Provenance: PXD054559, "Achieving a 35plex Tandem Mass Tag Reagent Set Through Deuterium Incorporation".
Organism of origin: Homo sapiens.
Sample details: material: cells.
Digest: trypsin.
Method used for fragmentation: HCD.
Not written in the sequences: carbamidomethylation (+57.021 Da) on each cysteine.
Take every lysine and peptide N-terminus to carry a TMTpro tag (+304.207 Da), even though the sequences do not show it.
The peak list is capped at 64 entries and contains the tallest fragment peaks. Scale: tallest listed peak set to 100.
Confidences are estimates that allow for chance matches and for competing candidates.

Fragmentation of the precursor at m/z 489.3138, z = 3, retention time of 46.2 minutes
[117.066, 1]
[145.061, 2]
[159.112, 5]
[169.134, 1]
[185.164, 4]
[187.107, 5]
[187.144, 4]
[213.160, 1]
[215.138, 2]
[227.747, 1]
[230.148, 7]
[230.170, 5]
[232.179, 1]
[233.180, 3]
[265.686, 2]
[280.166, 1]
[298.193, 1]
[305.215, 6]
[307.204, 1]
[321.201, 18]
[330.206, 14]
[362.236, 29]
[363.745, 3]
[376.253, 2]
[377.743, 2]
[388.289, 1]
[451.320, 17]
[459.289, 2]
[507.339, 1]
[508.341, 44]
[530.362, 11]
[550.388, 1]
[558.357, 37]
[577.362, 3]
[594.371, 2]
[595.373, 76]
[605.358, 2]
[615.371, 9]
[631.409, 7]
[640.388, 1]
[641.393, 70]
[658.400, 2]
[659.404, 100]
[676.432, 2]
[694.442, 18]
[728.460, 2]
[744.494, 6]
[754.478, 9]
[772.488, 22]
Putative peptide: GPVTIVSGK
Estimated confidence: very high
Precursor mass error: +2.4 ppm
Intensity explained: 85%
Cleavages seen: 8 of 8
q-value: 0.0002
Taxon: Homo sapiens
Precursor neutral mass: 1464.920 Da
Peak identities: 117.066 int. SG-CO | 145.061 int. SG | 159.112 int. VS-CO | 185.164 int. IV-CO | 187.107 int. VS | 187.144 int. TI-CO | 213.160 int. IV | 215.138 int. TI | 298.193 y3 2+ | 305.215 whole tag | 362.236 b1 | 451.320 y1 | 459.289 b2 | 508.341 y2 | 530.362 a3 | 558.357 b3 | 577.362 y3-H2O | 595.373 y3 | 631.409 a4 | 641.393 b4-H2O | 659.404 b4 | 676.432 y4-H2O | 694.442 y4 | 744.494 a5 | 754.478 b5-H2O | 772.488 b5